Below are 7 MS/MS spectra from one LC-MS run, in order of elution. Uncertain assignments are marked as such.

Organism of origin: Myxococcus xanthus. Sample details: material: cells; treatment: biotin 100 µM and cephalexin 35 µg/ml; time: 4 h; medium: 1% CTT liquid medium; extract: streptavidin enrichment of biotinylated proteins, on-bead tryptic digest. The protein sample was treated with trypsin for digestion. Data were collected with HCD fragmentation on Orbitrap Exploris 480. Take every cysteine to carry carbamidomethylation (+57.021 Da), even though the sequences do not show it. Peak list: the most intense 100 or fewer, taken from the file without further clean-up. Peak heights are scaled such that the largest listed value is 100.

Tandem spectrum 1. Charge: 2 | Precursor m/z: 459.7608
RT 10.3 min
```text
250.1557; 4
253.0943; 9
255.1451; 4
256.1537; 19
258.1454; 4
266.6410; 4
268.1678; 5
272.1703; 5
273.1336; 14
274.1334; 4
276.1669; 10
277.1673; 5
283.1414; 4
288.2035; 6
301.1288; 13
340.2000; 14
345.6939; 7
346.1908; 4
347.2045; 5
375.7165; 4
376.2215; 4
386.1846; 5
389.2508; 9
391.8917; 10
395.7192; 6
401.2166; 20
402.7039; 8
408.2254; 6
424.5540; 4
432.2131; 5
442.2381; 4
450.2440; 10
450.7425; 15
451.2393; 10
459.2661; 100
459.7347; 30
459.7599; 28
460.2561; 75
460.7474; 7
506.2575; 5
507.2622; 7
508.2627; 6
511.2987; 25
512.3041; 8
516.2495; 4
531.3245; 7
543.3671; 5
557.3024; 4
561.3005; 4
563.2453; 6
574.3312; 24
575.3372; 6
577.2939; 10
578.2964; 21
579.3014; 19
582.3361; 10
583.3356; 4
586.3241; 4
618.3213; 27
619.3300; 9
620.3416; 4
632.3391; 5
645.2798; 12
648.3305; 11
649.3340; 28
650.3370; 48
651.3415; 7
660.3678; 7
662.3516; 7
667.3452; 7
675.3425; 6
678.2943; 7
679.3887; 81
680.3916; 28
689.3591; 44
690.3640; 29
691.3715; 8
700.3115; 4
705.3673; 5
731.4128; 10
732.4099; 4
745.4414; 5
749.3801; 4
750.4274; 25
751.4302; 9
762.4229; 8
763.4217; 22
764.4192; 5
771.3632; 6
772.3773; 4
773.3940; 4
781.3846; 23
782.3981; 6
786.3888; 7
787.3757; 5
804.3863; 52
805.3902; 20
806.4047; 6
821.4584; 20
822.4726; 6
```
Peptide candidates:
* PAAPAPAAPR, probability 0.99
Precursor neutral mass: 917.507 Da
Fragment annotation: 272.1703 = y_2; 511.2987 = y_5; 256.1537 = y_5^2; 582.3361 = y_6; 679.3887 = y_7; 340.2000 = y_7^2; 750.4274 = y_8; 375.7165 = y_8^2; 821.4584 = y_9; 408.2254 = b_5; 255.1451 = y_2-NH3; 459.7599 = parent^2; 512.3041 = y_5+i; 583.3356 = y_6+i; 680.3916 = y_7+i; 751.4302 = y_8+i

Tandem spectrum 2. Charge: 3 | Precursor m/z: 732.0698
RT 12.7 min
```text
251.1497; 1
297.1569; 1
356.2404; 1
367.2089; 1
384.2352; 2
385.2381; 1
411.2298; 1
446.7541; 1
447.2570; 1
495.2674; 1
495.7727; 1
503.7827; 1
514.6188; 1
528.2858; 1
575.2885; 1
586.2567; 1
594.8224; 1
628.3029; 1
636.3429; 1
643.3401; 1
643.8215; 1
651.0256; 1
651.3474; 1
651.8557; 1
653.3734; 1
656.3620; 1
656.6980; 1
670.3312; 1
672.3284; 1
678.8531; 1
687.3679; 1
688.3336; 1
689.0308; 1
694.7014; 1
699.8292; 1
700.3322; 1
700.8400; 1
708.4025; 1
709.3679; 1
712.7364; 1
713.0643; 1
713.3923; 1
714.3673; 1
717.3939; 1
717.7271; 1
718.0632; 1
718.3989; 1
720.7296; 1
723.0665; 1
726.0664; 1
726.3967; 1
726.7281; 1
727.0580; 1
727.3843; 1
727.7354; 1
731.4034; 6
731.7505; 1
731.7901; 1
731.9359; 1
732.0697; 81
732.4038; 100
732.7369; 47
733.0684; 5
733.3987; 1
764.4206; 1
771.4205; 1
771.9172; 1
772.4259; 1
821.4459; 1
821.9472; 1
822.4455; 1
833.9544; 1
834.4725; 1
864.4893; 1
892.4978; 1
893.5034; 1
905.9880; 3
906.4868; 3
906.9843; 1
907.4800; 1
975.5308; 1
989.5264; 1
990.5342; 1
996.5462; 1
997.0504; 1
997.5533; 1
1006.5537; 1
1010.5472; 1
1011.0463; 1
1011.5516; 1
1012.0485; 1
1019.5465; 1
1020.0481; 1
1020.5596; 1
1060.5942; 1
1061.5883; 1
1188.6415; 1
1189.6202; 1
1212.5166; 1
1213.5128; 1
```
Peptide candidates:
* LNRPATPAAPAQPAGPRPNAAR, probability 0.90
Taxon: Myxococcus xanthus
Precursor neutral mass: 2193.188 Da
Fragment annotation: 528.2858 = y_5; 1006.5537 = y_10; 503.7827 = y_10^2; 651.8557 = y_13^2; 687.3679 = y_14^2; 771.4205 = y_16^2; 905.9880 = y_19^2; 656.3620 = y_20^3; 384.2352 = b_3; 653.3734 = b_6; 411.2298 = b_8^2; 892.4978 = b_9; 446.7541 = b_9^2; 1060.5942 = b_11; 1188.6415 = b_12; 594.8224 = b_12^2; 833.9544 = b_17^2; 1010.5472 = b_21^2; 764.4206 = y_7-NH3; 821.4459 = y_8-NH3; 989.5264 = y_10-NH3; 495.2674 = y_10-NH3^2; 643.3401 = y_13-NH3^2; 678.8531 = y_14-NH3^2; 714.3673 = y_15-NH3^2; 975.5308 = y_20-NH3^2; 367.2089 = b_3-NH3; 636.3429 = b_6-NH3; 356.2404 = a_3; 726.0664 = parent-H2O^3; 726.3967 = parent-NH3^3; 732.0697 = parent^3; 297.1569 = internal PAQ; 385.2381 = b_3+i; 447.2570 = b_9^2+i; 495.7727 = y_10-NH3^2+i; 656.6980 = y_20^3+i; 726.7281 = parent-NH3^3+i; 727.0580 = parent-NH3^3+2i; 732.4038 = parent^3+i; 732.7369 = parent^3+2i; 733.0684 = parent^3+3i; 771.9172 = y_16^2+i; 772.4259 = y_16^2+2i; 822.4455 = y_8-NH3+i; 893.5034 = b_9+i; 906.4868 = y_19^2+i; 906.9843 = y_19^2+2i; 907.4800 = y_19^2+3i; 990.5342 = y_10-NH3+i; 1011.0463 = b_21^2+i; 1011.5516 = b_21^2+2i; 1012.0485 = b_21^2+3i; 1061.5883 = b_11+i

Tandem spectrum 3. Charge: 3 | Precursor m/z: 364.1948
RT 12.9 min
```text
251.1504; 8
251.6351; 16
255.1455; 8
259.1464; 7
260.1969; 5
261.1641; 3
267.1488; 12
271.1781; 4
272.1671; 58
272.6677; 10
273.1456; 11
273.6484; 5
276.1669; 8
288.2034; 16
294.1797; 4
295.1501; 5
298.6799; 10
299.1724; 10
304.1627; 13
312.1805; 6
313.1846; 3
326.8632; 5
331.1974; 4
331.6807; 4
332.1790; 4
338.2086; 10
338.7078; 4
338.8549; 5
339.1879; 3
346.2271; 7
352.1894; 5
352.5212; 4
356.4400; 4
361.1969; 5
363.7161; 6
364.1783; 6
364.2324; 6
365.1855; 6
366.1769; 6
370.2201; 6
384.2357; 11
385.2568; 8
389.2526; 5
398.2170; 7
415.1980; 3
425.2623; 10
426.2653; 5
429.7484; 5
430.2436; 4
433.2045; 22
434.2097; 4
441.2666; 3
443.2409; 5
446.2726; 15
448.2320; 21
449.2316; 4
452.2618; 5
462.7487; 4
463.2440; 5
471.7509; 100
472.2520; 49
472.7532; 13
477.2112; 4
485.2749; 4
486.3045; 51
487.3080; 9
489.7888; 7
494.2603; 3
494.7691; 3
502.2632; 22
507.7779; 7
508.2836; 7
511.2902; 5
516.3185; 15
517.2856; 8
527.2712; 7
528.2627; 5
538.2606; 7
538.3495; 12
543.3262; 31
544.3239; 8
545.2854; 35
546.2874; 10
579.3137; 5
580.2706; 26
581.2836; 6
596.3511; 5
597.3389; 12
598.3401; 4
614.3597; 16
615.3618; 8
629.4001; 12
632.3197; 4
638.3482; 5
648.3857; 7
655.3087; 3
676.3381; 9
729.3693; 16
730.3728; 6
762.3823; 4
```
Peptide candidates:
* FGRPSPCLR with an M+1 precursor, probability 0.99
Taxon: Myxococcus xanthus
Precursor neutral mass: 1089.563 Da (M+1 peak)
Fragment annotation: 288.2034 = y_2; 448.2320 = y_3; 632.3197 = y_5; 729.3693 = y_6; 443.2409 = y_7^2; 471.7509 = y_8^2; 361.1969 = b_3; 545.2854 = b_5; 273.1456 = b_5^2; 271.1781 = y_2-NH3; 462.7487 = y_8-H2O^2; 527.2712 = b_5-H2O; 528.2627 = b_5-NH3; 517.2856 = a_5; 398.2170 = internal GRPS; 273.6484 = b_5^2+i; 449.2316 = y_3+i; 472.2520 = y_8^2+i; 472.7532 = y_8^2+2i; 546.2874 = b_5+i; 730.3728 = y_6+i

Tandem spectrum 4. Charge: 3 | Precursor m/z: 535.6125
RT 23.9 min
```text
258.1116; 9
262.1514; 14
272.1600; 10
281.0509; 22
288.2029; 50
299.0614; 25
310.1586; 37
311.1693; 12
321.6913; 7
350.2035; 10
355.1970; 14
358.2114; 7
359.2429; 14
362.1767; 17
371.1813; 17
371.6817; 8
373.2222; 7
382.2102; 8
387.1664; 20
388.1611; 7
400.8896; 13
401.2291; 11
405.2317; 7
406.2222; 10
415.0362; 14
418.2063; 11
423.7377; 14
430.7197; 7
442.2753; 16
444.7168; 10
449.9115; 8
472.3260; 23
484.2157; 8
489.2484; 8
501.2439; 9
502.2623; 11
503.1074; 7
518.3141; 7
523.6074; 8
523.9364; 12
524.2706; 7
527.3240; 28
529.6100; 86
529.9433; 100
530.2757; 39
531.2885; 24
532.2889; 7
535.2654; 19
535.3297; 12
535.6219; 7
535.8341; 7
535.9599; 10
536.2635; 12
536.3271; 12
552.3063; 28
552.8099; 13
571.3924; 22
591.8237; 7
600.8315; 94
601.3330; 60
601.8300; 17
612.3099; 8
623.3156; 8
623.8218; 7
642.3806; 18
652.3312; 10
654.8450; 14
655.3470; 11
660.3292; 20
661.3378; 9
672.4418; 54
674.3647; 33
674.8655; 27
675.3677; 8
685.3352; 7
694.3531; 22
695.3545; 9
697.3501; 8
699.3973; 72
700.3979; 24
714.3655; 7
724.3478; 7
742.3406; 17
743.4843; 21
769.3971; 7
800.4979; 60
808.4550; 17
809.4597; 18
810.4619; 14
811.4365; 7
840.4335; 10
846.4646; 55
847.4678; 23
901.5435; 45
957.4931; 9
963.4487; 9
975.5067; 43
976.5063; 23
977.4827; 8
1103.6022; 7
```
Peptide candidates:
* QEFPKEFGK(+226.08)IR, probability 0.90
Precursor neutral mass: 1603.816 Da
Fragment annotation: 288.2029 = y_2; 642.3806 = y_3; 321.6913 = y_3^2; 699.3973 = y_4; 350.2035 = y_4^2; 846.4646 = y_5; 423.7377 = y_5^2; 975.5067 = y_6; 1103.6022 = y_7; 552.3063 = y_7^2; 600.8315 = y_8^2; 400.8896 = y_8^3; 674.3647 = y_9^2; 449.9115 = y_9^3; 258.1116 = b_2; 963.4487 = b_8; 957.4931 = y_6-H2O; 591.8237 = y_8-H2O^2; 387.1664 = b_3-H2O; 484.2157 = b_4-H2O; 612.3099 = b_5-H2O; 742.3406 = b_6-NH3; 371.1813 = b_6-H2O^2; 444.7168 = b_7-H2O^2; 529.6100 = parent-H2O^3; 529.9433 = parent-NH3^3; 355.1970 = internal PKE; 373.2222 = internal FPK; 502.2623 = internal EFPK; 371.6817 = b_6-H2O^2+i; 530.2757 = parent-NH3^3+i; 552.8099 = y_7^2+i; 601.3330 = y_8^2+i; 601.8300 = y_8^2+2i; 674.8655 = y_9^2+i; 675.3677 = y_9^2+2i; 700.3979 = y_4+i; 847.4678 = y_5+i; 976.5063 = y_6+i

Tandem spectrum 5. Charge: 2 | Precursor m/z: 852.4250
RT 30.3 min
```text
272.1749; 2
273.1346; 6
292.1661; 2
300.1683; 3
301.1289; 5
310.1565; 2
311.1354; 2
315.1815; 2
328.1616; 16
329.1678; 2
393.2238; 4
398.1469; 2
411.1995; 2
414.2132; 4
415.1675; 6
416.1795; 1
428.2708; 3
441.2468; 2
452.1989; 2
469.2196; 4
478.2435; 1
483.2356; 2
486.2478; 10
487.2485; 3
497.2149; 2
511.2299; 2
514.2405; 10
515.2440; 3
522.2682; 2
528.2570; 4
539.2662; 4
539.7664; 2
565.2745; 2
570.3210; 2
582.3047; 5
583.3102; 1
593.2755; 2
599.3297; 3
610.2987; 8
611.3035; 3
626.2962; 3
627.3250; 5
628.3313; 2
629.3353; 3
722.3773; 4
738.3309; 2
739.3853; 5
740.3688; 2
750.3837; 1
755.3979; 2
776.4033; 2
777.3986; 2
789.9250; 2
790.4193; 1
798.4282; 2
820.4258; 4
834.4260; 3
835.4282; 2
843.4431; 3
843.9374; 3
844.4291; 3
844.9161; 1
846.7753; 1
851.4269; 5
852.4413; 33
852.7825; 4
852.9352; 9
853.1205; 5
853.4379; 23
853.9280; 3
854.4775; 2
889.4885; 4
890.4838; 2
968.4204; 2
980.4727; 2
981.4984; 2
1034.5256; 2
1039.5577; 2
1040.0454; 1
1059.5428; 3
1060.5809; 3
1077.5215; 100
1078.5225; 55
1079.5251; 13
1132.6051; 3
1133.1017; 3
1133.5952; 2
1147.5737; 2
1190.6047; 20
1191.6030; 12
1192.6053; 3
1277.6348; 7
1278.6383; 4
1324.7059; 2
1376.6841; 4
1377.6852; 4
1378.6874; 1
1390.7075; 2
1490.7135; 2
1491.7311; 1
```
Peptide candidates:
* VNNWLPEETVEAFR, probability 0.99
Taxon: Myxococcus xanthus
Precursor neutral mass: 1702.835 Da
Fragment annotation: 393.2238 = y_3; 522.2682 = y_4; 722.3773 = y_6; 980.4727 = y_8; 1077.5215 = y_9; 539.2662 = y_9^2; 1190.6047 = y_10; 1376.6841 = y_11; 1490.7135 = y_12; 328.1616 = b_3; 514.2405 = b_4; 627.3250 = b_5; 311.1354 = b_3-NH3; 497.2149 = b_4-NH3; 610.2987 = b_5-NH3; 300.1683 = a_3; 486.2478 = a_4; 599.3297 = a_5; 273.1346 = internal NW-CO; 301.1289 = internal NW; 414.2132 = internal NWL; 528.2570 = internal NNWL; 329.1678 = b_3+i; 487.2485 = a_4+i; 515.2440 = b_4+i; 539.7664 = y_9^2+i; 611.3035 = b_5-NH3+i; 628.3313 = b_5+i; 1078.5225 = y_9+i; 1079.5251 = y_9+2i; 1191.6030 = y_10+i; 1192.6053 = y_10+2i; 1377.6852 = y_11+i; 1378.6874 = y_11+2i

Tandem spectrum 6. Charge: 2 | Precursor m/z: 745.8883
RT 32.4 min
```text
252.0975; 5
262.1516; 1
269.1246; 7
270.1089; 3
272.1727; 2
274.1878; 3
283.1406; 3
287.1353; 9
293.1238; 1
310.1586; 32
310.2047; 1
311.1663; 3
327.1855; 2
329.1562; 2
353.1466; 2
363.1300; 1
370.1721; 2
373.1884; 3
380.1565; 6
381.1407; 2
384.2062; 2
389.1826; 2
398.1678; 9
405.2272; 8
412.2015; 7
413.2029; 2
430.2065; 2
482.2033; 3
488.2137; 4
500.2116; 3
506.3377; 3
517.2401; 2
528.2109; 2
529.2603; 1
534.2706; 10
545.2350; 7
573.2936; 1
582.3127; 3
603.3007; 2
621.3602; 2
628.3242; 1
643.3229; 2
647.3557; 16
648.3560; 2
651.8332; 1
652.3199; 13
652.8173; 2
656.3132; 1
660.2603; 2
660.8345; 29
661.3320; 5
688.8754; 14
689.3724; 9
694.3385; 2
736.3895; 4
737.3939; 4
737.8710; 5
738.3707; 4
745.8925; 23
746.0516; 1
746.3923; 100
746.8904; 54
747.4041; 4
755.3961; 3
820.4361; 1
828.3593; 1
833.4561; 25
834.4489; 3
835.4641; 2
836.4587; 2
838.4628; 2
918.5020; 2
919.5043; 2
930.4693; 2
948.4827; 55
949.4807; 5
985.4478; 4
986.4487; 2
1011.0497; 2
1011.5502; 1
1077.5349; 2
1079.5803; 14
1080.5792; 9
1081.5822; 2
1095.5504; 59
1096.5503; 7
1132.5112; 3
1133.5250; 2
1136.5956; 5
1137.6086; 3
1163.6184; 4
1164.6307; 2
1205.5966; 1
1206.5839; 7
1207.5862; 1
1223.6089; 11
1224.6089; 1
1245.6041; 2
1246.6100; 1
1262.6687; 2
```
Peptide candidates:
* K(+226.08)GPFVDDFLVK, probability 0.40
Precursor neutral mass: 1489.762 Da
Fragment annotation: 506.3377 = y_4; 621.3602 = y_5; 736.3895 = y_6; 835.4641 = y_7; 1079.5803 = y_9; 1136.5956 = y_10; 412.2015 = b_2; 656.3132 = b_4; 755.3961 = b_5; 985.4478 = b_7; 1132.5112 = b_8; 1245.6041 = b_9; 327.1855 = a_1; 384.2062 = a_2; 745.8925 = parent^2; 413.2029 = b_2+i; 986.4487 = b_7+i; 1080.5792 = y_9+i; 1081.5822 = y_9+2i; 1137.6086 = y_10+i; 1246.6100 = b_9+i

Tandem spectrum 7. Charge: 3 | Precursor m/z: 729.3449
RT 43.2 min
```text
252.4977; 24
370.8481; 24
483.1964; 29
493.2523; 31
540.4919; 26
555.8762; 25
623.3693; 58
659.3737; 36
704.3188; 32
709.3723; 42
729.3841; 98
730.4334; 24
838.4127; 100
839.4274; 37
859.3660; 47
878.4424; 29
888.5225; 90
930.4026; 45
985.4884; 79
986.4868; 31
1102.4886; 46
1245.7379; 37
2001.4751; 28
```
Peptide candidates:
* DHMVLLEFVTAAGITHGMDE, probability 0.90
Taxon: Aequorea victoria
Precursor neutral mass: 2185.013 Da
Fragment annotation: 859.3660 = y_8; 930.4026 = y_9; 1102.4886 = y_11; 709.3723 = b_6; 838.4127 = b_7; 985.4884 = b_8; 493.2523 = b_8^2; 986.4868 = b_8+i